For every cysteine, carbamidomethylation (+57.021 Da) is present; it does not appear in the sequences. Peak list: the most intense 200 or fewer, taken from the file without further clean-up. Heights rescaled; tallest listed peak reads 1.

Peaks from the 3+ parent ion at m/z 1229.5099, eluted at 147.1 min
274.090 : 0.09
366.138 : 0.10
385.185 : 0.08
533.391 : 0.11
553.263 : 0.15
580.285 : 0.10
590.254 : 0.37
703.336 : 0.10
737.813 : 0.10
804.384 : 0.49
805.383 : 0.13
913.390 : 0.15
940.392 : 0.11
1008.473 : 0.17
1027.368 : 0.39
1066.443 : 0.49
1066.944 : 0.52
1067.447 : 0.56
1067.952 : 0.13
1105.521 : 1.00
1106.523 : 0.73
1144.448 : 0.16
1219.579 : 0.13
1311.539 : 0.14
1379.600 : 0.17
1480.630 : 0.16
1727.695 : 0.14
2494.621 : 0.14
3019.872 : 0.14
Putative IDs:
1. (+42.01)-RYGYCQQLCANVPGSYSCTCNPGFTLNEDGR (90%)
Mods: acetylation on the N-terminus
Chemical formula: C153H228N46O53S4
Calculated monoisotopic mass: 3685.5443 Da
Error: -9.9 ppm
Matched intensity: 75%
Bonds covered: 10 of 30
From protein: Fibulin-5 (FBLN5, Q9UBX5)
Location: 173-203
Species: Homo sapiens
Precursor neutral mass: 3685.508 Da
Assigned peaks: y10++ = 553.263, y5+ = 590.254, y6+ = 703.336, y7+ = 804.384, y7+ isotope = 805.383, y9+ = 1008.473, y19++ = 1066.443, y19++ isotope = 1066.944, y19++ 2nd isotope = 1067.447, y19++ 3rd isotope = 1067.952, y10+ = 1105.521, y10+ isotope = 1106.523, y11+ = 1219.579, y12+ = 1379.600, y13+ = 1480.630, y15+ = 1727.695

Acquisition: The origin of the sample is Homo sapiens. Experimental condition: material: omental adipose tissue; method: label-free, Q Exactive. Fragmented using HCD.